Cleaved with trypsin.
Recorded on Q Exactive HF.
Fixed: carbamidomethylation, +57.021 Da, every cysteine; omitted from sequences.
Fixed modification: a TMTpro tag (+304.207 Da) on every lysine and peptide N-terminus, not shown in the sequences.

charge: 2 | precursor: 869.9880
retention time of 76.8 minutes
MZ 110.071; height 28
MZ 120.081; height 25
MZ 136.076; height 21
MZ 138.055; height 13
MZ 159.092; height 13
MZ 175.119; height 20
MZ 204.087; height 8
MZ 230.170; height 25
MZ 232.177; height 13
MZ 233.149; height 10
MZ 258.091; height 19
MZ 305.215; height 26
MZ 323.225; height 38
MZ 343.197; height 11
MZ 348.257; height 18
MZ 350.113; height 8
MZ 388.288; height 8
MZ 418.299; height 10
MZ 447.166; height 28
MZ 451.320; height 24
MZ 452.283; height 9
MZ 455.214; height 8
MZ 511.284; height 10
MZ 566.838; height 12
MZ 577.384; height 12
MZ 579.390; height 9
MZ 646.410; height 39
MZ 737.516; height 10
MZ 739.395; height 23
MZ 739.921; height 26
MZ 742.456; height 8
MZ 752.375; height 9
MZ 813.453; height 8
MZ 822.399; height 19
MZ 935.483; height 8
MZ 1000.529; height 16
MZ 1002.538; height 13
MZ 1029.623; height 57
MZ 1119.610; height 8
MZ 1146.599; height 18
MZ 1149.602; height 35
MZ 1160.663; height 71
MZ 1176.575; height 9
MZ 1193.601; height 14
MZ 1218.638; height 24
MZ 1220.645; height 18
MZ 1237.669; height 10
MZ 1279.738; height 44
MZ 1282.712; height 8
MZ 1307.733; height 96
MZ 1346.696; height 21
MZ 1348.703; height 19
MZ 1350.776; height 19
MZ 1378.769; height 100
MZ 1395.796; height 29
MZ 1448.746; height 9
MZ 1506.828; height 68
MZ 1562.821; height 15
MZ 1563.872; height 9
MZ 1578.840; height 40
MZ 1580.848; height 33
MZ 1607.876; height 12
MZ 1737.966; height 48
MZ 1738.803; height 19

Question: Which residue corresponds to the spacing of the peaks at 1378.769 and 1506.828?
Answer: Between the peaks lies a gap of 128.059, matching glutamine (Q), for which the residue mass is 128.059.

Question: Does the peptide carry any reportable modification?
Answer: No reportable modification.

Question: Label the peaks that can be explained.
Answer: y2 +TL = 233.149, b1 +K = 737.516, b3 +YE = 1029.623, b4 +M = 1160.663, b5 +F = 1307.733, b6 +A = 1378.769, b7 +Q = 1506.828, b8 +T = 1607.876, y3-H2O = 343.197, a5 = 1279.738, a6 = 1350.776, imm(F) = 120.081, imm(Y) = 136.076, cleaved tag = 305.215

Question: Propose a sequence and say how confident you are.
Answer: KYEMFAQTL
Reliability: confident, 99%
Next best: none

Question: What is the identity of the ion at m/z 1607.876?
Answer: Peak m/z 1607.876 -> b8: the first 8 residues (KYEMFAQT), charge 1+.

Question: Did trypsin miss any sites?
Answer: n = 1; after K1.

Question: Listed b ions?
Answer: b1, b3, b4, b5, b6, b7 and b8.

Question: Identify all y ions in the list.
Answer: y2.